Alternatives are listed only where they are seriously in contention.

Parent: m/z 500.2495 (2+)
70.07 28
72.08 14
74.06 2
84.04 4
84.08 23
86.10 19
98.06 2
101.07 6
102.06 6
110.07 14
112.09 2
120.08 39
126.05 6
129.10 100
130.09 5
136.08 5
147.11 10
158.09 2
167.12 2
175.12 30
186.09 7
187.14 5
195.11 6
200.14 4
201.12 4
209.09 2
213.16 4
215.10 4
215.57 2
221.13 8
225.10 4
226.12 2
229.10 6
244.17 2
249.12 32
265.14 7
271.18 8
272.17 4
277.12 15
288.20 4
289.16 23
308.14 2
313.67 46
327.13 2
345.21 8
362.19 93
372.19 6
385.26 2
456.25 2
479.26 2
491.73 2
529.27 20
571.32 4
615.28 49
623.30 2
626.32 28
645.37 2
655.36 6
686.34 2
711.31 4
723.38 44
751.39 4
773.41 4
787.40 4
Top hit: FEPPPQER
Estimated confidence: very likely, 90%
Not ruled out: none close
Chemical formula: C45H66N12O14; Calculated mass: 998.4821 Da; Intensity explained: 51%; Backbone bonds with an ion: 4 of 7; Neutral mass: 998.484 Da; Order taken from the database: F1-E2, P5-E7
Matched peaks: y(1) (175.12), y(4) (529.27), y(4) 2+ (265.14), y(5) (626.32), y(5) 2+ (313.67), y(6) (723.38), y(6) 2+ (362.19), b(2) (277.12), y(1)-NH3 (158.09), a(2) (249.12), int(PP-CO) (167.12), int(PP) (195.11), int(PQ) (226.12), immonium P (70.07), immonium E-H2O (84.04), immonium Q (101.07), immonium E (102.06), immonium R-NH3 (112.09), immonium F (120.08)

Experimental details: The material is from Nasonia vitripennis. Digest: trypsin. Instrument for these spectra: Q Exactive HF.